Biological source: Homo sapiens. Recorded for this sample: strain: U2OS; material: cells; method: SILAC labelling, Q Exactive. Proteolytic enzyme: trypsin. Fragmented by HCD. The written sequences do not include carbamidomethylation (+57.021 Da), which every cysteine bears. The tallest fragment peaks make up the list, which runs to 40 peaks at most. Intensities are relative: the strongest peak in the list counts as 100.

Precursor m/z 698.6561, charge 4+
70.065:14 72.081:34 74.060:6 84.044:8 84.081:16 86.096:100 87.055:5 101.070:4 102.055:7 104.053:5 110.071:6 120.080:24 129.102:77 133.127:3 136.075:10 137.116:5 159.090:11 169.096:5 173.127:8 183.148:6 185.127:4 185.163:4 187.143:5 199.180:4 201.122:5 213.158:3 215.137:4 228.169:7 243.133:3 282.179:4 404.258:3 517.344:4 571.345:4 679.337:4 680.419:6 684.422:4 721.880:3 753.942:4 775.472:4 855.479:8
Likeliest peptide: KVPALKDGDFTLTESVAILLYLTRK - strong
Calculated mass: 2790.5895 Da
Precursor mass error: +2.1 ppm
Explained intensity: 80%
Observed mass: 2790.595 Da
Order not shown by the fragments: K1-V2, P3-L12, T13-L20, T23-R24
Annotated peaks:
70.065 14 imm. P
72.081 34 imm. V
74.060 6 y1++
84.044 8 imm. E-H2O
84.081 16 imm. K-NH3
86.096 100 imm. L/I
87.055 5 ?
101.070 4 ?
102.055 7 imm. E
104.053 5 ?
110.071 6 ?
120.080 24 imm. F
129.102 77 y1-H2O
133.127 3 ?
136.075 10 imm. Y
137.116 5 ?
159.090 11 ?
169.096 5 int PA
173.127 8 ?
183.148 6 ?
185.127 4 int AL
185.163 4 ?
187.143 5 int TL-CO
199.180 4 ?
201.122 5 ?
213.158 3 ?
215.137 4 int TL
228.169 7 b2
243.133 3 ?
282.179 4 int PAL
404.258 3 y3
517.344 4 y4
571.345 4 ?
679.337 4 ?
680.419 6 y5
684.422 4 ?
721.880 3 ?
753.942 4 y13++
775.472 4 y6-H2O
855.479 8 y23+++